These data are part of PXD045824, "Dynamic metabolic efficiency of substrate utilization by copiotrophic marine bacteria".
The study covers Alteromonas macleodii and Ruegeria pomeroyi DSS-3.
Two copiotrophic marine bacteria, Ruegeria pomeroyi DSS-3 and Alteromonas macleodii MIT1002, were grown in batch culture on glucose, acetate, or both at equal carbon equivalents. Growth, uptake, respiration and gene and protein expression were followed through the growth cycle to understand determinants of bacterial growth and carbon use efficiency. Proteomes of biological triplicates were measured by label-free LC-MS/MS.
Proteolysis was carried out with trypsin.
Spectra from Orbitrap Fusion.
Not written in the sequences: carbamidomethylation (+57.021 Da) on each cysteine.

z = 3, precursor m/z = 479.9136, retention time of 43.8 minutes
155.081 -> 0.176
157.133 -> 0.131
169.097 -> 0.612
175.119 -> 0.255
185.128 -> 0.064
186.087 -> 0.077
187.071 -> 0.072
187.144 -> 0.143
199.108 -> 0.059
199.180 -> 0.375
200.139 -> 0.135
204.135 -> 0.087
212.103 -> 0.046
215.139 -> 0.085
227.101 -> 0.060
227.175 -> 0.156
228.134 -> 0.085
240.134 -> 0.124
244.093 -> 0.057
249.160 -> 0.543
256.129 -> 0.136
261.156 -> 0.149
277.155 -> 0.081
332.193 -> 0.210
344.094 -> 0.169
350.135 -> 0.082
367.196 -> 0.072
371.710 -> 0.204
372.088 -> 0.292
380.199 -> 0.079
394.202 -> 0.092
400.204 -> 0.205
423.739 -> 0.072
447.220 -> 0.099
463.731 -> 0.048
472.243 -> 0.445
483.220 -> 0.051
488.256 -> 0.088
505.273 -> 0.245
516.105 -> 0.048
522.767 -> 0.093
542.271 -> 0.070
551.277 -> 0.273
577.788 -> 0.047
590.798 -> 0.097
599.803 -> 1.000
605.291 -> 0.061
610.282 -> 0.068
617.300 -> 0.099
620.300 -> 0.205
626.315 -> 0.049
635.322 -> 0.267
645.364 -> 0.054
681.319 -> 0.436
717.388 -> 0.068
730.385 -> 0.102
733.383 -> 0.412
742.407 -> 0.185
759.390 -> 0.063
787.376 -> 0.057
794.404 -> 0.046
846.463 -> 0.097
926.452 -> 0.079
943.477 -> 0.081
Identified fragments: y1 at 175.12; y6 at 759.39; y6(2+) at 380.20; y8 at 943.48; y8(2+) at 472.24; y9(2+) at 522.77; y10(2+) at 551.28; y11(2+) at 599.80; y11(3+) at 400.20; y12(2+) at 635.32; b2 at 169.10; b3 at 240.13; y8-NH3 at 926.45; y8-NH3(2+) at 463.73; y10-H2O(2+) at 542.27; y11-H2O(2+) at 590.80; y12-H2O(2+) at 626.32; internal PGT at 256.13
Ranked matches:
1) APAPGTPSPEAMRR: 99%
Mods: none; Formula: C60H100N20O19S; Monoisotopic mass: 1436.7194 Da; Error: -0.3 ppm; Share of listed intensity explained: 39%; Bond coverage: 7 of 13; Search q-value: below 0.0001; From protein: Cell division protein FtsZ (ftsZ, Q5LU54); Protein positions: 438-451; Neutral mass: 1436.719 Da
Probably co-isolated: YIAYDAGGK/2 at m/z 479.24, with y2 at 204.14; y3 at 261.16; b2 at 277.16; y4 at 332.19; y5 at 447.22; y6 at 610.28; y7 at 681.32; y8 at 794.40